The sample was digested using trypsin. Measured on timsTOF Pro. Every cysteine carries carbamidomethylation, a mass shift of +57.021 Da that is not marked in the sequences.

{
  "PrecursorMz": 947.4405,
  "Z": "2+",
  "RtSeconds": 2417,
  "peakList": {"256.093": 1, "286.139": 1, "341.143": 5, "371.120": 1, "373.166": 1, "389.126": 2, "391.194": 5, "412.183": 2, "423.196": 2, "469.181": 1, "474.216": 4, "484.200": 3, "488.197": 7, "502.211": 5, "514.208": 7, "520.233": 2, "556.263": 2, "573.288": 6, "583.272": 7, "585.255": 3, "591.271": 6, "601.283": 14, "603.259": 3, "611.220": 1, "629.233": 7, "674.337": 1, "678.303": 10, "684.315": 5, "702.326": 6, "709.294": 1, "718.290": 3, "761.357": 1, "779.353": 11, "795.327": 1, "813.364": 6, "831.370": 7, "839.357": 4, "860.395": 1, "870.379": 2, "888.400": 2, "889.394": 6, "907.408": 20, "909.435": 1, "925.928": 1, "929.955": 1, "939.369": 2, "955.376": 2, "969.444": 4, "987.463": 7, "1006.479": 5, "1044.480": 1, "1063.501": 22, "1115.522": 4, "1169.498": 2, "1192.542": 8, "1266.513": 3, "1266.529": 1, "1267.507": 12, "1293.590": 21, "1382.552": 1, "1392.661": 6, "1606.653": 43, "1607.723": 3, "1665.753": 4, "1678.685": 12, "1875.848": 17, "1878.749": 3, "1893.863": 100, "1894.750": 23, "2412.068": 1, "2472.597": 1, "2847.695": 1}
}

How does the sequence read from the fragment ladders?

A precursor at m/z 947.4405 with charge 2+ means a neutral mass of 1892.866 Da.

The y ladder begins at 19.018 (water plus a proton) and is read from the C-terminus:
y 391.194: +372.176 = tentatively W + W
y 520.233: +129.039 = E
y 591.271: +71.038 = A
y 678.303: +87.032 = S
y 779.353: +101.050 = T
y 907.408: +128.055 = Q
y 1006.479: +99.071 = V
y 1063.501: +57.022 = G
y 1192.542: +129.041 = E
y 1293.590: +101.048 = T
y 1392.661: +99.071 = V
y 1665.753: +273.092 = perhaps S + W (order unknown)
How far from the last y ion to MH+? 228.12 = perhaps D + L/I, or E + V (order unknown)

b series, N-terminal end first, starting from the mass of a proton (1.007):
b 286.139: +285.132 = perhaps E + R, or V + W (order unknown)
b 373.166: +87.027 = S
b 502.211: +129.045 = E
b 601.283: +99.072 = V
b 702.326: +101.043 = T
b 831.370: +129.044 = E
b 888.400: +57.030 = G
b 987.463: +99.063 = V
b 1115.522: +128.059 = Q

b 286.139 plus y 1665.753 differs from the neutral mass plus two protons by 57.01 = G

Reading, N- to C-terminus: [gap 228.12]GSEVTEGVQTSAE[gap 372.176] (unresolved stretches are given as masses).

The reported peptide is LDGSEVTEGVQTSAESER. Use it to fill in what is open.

228.12 = LD (calculated 228.111)
372.176 = SER (calculated 372.176)
The peptide's calculated mass is 1892.860 Da.

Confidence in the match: firm
Annotated peaks: b3 = 286.139; b4 = 373.166; y3 = 391.194; a5 = 474.216; b5-H2O = 484.200; b5 = 502.211; y4 = 520.233; a6 = 573.288; b6-H2O = 583.272; y5 = 591.271; b6 = 601.283; a7 = 674.337; y6 = 678.303; b7-H2O = 684.315; b7 = 702.326; y14^2+ = 761.357; y7 = 779.353; b8-H2O = 813.364; b8 = 831.370; a9 = 860.395; b9-H2O = 870.379; b9 = 888.400; y8-H2O = 889.394; y8 = 907.408; b10-H2O = 969.444; b10 = 987.463; y9 = 1006.479; y10 = 1063.501; b11 = 1115.522; y11 = 1192.542; y12 = 1293.590; y13 = 1392.661; y16 = 1665.753; p = 1893.863